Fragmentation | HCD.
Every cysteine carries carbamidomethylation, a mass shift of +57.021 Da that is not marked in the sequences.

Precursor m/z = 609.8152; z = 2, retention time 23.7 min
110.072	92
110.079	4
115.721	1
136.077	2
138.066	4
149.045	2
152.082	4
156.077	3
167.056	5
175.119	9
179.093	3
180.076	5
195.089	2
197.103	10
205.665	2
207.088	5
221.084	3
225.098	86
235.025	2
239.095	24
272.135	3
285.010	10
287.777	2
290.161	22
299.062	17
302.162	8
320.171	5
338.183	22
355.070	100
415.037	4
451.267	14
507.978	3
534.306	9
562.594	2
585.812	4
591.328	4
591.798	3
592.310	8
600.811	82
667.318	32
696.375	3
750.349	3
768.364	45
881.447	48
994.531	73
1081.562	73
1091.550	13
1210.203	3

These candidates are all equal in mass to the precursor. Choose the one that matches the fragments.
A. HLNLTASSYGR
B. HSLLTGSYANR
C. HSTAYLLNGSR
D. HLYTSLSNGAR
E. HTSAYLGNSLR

The answer is B.

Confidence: 99%
Interpreted peaks:
110.072,Imm-H
225.098,b2
600.811,p-18^2
1081.562,y10
994.531,y9
881.447,y8
768.364,y7
667.318,y6
338.183,b3
451.267,b4
197.103,a2
534.306,b5-18
175.119,y1
207.088,b2-18
320.171,b3-18
591.328,b6-18
750.349,y7-18
272.135,y2-17
136.077,Imm-Y